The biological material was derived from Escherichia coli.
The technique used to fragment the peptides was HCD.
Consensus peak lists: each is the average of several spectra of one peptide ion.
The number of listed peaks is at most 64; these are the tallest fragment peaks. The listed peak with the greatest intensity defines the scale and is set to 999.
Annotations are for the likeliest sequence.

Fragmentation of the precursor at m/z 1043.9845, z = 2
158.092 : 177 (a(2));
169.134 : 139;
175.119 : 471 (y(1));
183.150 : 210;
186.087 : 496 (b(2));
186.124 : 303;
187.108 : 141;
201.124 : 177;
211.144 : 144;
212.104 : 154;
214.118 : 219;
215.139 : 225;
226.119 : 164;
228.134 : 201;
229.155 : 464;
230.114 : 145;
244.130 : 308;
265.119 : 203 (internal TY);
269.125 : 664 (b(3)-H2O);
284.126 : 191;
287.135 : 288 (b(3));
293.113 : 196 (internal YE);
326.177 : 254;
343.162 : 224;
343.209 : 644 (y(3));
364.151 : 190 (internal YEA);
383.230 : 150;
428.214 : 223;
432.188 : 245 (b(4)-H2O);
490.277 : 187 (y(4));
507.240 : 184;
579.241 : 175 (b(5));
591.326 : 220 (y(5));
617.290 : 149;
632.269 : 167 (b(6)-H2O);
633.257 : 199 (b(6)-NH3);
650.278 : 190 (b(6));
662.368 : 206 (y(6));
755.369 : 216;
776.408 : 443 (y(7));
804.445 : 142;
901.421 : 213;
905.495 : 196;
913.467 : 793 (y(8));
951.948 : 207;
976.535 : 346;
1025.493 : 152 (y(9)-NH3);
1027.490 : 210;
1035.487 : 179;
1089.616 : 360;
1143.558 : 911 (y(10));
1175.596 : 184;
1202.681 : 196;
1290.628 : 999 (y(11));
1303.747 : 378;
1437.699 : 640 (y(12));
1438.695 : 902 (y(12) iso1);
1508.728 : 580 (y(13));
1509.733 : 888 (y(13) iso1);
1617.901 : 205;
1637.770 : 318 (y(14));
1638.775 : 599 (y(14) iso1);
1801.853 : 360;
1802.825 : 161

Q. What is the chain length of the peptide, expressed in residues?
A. Peptide length = 18 residues.

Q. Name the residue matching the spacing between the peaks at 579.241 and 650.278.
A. The gap comes to 71.037. The residue that fits is alanine (A), residue mass 71.037.

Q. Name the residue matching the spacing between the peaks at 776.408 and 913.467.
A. It works out to 137.059, which fits histidine (H) (residue mass 137.059).

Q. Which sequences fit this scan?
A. NATYEAFFTEHNATFPAR (0.99)

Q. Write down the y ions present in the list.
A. y1, y3, y4, y5, y6, y7, y8, y10, y11, y12, y13 and y14.

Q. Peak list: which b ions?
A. b2, b3, b5 and b6.

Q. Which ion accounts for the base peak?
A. m/z 1290.628 is identified as y(11), representing the last 11 residues (FTEHNATFPAR), charge 1+.